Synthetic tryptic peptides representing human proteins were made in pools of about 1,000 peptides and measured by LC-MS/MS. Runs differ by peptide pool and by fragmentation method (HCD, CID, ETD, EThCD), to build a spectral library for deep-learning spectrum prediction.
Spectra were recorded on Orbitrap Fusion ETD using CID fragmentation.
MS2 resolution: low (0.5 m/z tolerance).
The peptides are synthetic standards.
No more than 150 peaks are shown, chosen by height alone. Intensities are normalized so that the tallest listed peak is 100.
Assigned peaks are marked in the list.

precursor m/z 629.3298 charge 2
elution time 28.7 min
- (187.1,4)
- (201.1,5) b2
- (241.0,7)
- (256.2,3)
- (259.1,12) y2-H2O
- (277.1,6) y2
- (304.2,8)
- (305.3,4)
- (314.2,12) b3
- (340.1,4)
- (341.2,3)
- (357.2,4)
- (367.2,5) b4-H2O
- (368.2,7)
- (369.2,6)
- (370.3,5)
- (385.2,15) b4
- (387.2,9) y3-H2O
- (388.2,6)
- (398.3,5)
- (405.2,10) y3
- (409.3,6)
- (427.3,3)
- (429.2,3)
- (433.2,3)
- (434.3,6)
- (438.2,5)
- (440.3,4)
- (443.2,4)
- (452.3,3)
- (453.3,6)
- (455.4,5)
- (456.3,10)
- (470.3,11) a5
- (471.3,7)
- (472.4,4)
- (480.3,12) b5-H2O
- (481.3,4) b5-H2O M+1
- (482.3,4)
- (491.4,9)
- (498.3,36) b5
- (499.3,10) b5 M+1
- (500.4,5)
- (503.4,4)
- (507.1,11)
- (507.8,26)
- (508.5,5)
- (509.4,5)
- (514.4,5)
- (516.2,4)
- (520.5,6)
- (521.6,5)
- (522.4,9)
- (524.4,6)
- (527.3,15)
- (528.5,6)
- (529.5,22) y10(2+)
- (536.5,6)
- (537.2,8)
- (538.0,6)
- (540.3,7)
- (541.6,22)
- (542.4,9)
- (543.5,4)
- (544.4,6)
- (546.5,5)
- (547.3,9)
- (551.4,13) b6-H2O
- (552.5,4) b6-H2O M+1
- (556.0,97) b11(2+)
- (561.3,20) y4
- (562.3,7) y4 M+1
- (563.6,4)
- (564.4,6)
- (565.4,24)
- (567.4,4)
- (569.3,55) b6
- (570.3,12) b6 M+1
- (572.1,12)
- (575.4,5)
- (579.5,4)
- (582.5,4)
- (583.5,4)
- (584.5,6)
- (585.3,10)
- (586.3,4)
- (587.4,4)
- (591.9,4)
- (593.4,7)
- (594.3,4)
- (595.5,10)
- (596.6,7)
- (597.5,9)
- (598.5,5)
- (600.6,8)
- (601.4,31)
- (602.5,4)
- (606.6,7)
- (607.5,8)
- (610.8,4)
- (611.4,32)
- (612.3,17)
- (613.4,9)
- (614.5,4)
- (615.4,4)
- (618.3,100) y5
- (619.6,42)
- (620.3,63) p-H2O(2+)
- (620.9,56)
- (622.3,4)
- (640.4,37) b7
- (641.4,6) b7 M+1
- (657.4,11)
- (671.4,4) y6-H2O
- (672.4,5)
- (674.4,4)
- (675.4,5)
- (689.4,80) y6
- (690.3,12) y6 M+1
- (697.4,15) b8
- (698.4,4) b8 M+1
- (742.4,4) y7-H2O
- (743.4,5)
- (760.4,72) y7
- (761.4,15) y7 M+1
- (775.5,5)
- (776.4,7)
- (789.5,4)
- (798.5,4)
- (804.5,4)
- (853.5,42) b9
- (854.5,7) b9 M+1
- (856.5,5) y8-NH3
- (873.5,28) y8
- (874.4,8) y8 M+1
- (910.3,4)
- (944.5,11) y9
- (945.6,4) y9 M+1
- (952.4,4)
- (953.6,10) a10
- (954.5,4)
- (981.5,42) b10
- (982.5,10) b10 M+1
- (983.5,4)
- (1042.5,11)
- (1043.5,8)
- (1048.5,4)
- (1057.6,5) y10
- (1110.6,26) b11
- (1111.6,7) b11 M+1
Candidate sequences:
1. AELALAAGRQEE	very high
Calculated mass: 1256.6361 Da; Cleavages seen: 10 of 11; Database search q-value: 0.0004; Neutral mass: 1256.645 Da